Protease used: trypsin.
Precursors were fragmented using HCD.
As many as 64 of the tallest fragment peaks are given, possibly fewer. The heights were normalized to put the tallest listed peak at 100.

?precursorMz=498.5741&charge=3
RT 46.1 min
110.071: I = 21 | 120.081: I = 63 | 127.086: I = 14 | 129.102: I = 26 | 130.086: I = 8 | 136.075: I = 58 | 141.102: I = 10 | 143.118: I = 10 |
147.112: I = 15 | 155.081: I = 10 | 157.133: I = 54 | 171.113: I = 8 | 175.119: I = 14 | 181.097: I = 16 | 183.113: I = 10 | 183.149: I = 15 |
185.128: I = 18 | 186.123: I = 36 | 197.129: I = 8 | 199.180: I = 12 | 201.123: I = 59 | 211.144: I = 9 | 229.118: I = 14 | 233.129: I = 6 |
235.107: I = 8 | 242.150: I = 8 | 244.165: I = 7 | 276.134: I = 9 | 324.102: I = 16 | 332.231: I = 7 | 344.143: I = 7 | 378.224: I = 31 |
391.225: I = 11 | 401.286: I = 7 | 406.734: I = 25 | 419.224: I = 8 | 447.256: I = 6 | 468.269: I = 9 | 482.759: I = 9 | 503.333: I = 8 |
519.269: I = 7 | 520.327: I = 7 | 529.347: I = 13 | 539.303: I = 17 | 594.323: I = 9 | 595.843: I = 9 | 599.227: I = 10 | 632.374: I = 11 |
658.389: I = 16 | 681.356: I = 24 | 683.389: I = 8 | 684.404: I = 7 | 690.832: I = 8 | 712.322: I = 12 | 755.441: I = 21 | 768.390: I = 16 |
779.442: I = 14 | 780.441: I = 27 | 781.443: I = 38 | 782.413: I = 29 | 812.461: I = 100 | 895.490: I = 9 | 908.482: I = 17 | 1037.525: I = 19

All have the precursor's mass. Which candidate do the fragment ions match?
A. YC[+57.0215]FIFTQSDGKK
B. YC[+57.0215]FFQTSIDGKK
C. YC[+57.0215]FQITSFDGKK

Result: C, YC[+57.0215]FQITSFDGKK. How many b and y ions does each candidate match? 4 for A, 4 for B and 10 for C.

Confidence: 0.99
Peaks accounted for: 120.081: immonium F; 129.102: y1-H2O; 130.086: y1-NH3; 136.075: immonium Y; 147.112: y1; 324.102: b2; 332.231: y3; 447.256: y4; 594.323: y5; 599.227: b4; 681.356: y6; 712.322: b5; 782.413: y7; 895.490: y8